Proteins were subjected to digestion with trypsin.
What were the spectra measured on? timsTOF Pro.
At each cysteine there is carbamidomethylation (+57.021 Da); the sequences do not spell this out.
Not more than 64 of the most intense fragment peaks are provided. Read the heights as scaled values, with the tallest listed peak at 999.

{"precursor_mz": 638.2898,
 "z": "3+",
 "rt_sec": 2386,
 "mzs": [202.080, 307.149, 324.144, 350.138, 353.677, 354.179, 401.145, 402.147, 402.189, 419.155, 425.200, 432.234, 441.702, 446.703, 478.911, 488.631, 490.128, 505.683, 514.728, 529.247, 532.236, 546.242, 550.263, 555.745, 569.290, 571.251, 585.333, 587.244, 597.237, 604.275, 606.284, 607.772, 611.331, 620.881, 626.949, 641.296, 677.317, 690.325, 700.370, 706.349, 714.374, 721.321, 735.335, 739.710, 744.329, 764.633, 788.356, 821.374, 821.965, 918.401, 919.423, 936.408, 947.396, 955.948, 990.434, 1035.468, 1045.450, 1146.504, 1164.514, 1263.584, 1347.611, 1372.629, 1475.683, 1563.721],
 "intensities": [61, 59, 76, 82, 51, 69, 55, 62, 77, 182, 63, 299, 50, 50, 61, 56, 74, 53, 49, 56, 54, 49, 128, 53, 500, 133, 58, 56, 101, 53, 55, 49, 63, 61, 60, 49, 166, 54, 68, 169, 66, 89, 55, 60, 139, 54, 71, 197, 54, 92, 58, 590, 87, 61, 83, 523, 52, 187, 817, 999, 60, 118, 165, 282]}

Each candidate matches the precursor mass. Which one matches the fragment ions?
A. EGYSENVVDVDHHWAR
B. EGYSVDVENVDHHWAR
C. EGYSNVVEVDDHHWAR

Best fit: C
Matching b and y ions: 8 for A, 7 for B and 11 for C.

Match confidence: 0.99
Identified fragments: 202.080 [SN internal]; 324.144 [HW internal]; 350.138 [b3+]; 353.677 [y5++]; 402.189 [y6-H2O++]; 419.155 [b4-H2O+]; 432.234 [y3+]; 532.236 [HHWA internal]; 569.290 [y4+]; 706.349 [y5+]; 821.374 [y6+]; 918.401 [y7-H2O+]; 936.408 [y7+]; 1035.468 [y8+]; 1146.504 [y9-H2O+]; 1164.514 [y9+]; 1263.584 [y10+]; 1563.721 [y13+]